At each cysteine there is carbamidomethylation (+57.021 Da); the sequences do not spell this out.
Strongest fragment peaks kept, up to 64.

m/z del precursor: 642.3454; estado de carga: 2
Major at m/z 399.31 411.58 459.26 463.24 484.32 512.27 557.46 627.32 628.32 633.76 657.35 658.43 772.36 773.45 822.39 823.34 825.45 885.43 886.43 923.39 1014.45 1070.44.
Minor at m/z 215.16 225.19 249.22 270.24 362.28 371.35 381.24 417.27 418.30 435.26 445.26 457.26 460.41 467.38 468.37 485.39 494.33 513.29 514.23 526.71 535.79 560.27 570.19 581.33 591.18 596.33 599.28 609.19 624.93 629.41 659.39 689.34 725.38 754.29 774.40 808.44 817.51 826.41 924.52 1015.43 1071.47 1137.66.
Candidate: IGVELDPTPNTK, 0.50; alternatively LGVELDPTPNTK, 0.50
Leucine and isoleucine cannot be told apart here.
Labelled peaks, taking the likeliest candidate: 270.24 [b(3)+] | 362.28 [y(3)+] | 381.24 [b(4)-H2O+] | 399.31 [b(4)+] | 459.26 [y(4)+] | 460.41 [y(4)+ iso1] | 484.32 [a(5)+] | 494.33 [b(5)-H2O+] | 512.27 [b(5)+] | 513.29 [b(5)+ iso1] | 557.46 [y(10)++] | 560.27 [y(5)+] | 599.28 [a(6)+] | 627.32 [b(6)+] | 628.32 [b(6)+ iso1] | 633.76 [precursor-H2O++] | 657.35 [y(6)+] | 658.43 [y(6)+ iso1] | 754.29 [y(7)-H2O+] | 772.36 [y(7)+] | 773.45 [y(7)+ iso1] | 825.45 [b(8)+] | 826.41 [b(8)+ iso1] | 885.43 [y(8)+] | 886.43 [y(8)+ iso1] | 1014.45 [y(9)+] | 1015.43 [y(9)+ iso1] | 1137.66 [b(11)+]

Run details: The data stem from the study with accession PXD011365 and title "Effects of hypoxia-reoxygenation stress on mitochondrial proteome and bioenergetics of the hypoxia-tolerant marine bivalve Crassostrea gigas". The biological material was derived from Magallana gigas. Experimental condition: material: gill mitochondria; extract: phosphoprotein-enriched mitochondrial proteins. Digestion enzyme: trypsin. Expect fragment mass errors of up to 0.5 m/z.